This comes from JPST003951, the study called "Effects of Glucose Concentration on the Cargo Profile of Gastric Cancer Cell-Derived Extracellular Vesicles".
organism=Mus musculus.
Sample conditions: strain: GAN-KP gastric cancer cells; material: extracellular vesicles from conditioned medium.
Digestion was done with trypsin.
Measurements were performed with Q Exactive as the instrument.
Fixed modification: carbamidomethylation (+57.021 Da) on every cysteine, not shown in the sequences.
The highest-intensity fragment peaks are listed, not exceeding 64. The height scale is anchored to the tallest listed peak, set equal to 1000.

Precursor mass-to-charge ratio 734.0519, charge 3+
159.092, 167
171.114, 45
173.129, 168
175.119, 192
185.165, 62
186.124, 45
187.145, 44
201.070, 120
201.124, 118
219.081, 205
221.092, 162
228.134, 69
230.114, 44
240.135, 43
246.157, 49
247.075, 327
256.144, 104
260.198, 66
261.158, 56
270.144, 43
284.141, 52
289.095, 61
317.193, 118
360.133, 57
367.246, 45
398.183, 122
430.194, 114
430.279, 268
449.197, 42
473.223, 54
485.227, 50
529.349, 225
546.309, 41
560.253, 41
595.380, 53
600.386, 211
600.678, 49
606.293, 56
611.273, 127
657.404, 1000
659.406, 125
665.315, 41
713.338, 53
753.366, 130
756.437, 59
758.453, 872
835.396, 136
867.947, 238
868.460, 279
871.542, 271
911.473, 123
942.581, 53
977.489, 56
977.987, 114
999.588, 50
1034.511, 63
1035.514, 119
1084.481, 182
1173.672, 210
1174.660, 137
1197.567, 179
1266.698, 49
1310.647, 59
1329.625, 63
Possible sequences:
1. GKEDPWNSISSGALTGAVLAAR [very strong]
Modifications: none; Elemental formula: C95H154N28O32; Calculated monoisotopic mass: 2199.1284 Da; Explained intensity: 57%; Protein match: Mitochondrial import inner membrane translocase subunit Tim17-B (Timm17b, Q9Z0V7); Protein positions: 85-106; Organism: Mus musculus
Peak annotations: 159.092 W immonium, 171.114 int(AV), 173.129 int(SI-CO), 175.119 y1, 186.124 b2, 201.124 int(SI), 228.134 int(GAV), 230.114 int(TGA), 246.157 y2, 256.144 int(PW-CO), 284.141 int(PW), 317.193 y3, 398.183 int(PWN), 430.194 b4, 430.279 y4, 449.197 b8-NH3(2+), 529.349 y5, 600.386 y6, 657.404 y7, 665.315 b13(2+), 713.338 b6, 758.453 y8, 871.542 y9, 942.581 y10, 977.987 b20(2+), 999.588 y11, 1173.672 y13, 1329.625 b13